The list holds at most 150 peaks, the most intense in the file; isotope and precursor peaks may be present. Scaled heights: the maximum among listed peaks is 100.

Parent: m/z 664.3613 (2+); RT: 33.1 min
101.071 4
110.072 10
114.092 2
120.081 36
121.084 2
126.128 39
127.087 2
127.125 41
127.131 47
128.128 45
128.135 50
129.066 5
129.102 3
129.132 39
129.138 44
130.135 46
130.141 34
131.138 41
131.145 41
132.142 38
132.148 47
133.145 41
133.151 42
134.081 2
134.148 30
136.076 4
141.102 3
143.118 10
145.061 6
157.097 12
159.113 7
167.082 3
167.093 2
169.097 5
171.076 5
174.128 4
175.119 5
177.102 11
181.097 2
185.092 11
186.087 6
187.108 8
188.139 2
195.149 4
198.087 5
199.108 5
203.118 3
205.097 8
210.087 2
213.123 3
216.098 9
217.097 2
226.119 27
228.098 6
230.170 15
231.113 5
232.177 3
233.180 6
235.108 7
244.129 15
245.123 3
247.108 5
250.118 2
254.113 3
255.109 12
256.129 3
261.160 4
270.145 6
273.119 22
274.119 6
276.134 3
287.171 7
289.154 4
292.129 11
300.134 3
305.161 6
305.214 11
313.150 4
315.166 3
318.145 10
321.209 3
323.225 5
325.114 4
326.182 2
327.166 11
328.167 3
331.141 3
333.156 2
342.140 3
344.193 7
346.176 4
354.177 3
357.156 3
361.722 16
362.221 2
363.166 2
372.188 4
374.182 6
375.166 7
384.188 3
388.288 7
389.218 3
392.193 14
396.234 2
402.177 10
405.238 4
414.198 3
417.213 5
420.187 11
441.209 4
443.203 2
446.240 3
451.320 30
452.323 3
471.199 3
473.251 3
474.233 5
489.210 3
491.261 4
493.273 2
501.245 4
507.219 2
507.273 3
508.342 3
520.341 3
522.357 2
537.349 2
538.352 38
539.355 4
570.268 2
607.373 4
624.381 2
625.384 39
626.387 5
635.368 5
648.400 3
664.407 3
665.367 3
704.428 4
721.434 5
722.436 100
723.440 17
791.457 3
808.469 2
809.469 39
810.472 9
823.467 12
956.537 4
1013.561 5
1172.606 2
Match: VSGAGFSPSSK[TMTpro]
Assignment confidence: 99%
Close rivals: none
Matched intensity: 77%
Bonds covered: 9 of 10
Protein's organism: Homo sapiens
Identified fragments: int(GA-CO) (101.071), F immonium (120.081), F immonium M+1 (121.084), reporter ion (126.128), reporter ion (127.125), reporter ion (127.131), reporter ion (128.128), reporter ion (128.135), int(GA) (129.066), reporter ion (129.132), reporter ion (129.138), reporter ion (130.135), reporter ion (130.141), reporter ion (131.138), reporter ion (131.145), reporter ion (132.142), reporter ion (132.148), reporter ion (133.145), reporter ion (133.151), reporter ion (134.148), int(SG) (145.061), int(SP-CO) (157.097), a2 (159.113), int(SP-H2O) (167.082), b2-H2O (169.097), int(GF-CO) (177.102), int(SP) (185.092), int(GAG) (186.087), b2 (187.108), int(SGA-H2O) (198.087), int(GF) (205.097), int(SGA) (216.098), int(FS-H2O) (217.097), b3-H2O (226.119), int(FS) (235.108), b3 (244.129), int(SGAG) (273.119), int(GFS-H2O) (274.119), int(AGF) (276.134), a4 (287.171), int(GFS) (292.129), whole tag (305.214), b4 (315.166), int(GAGF) (333.156), a5 (344.193), b5-H2O (354.177), int(AGFS) (363.166), b5 (372.188), y5-H2O++ (396.234), y5++ (405.238), y1 (451.320), y1 M+1 (452.323), b6-H2O (501.245), y2-H2O (520.341), y2 (538.352), y2 M+1 (539.355), y3-H2O (607.373), y3 (625.384), y3 M+1 (626.387), y4-H2O (704.428), y4 (722.436), y4 M+1 (723.440), y5-H2O (791.457), y5 (809.469), y5 M+1 (810.472), y6 (956.537), y7 (1013.561)

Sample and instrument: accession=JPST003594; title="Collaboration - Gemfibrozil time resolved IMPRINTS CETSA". The sample was taken from Homo sapiens. Sample details: strain: PC3; fraction: 7. Proteins were subjected to digestion with trypsin. Precursors were fragmented using HCD; instrument: Q Exactive.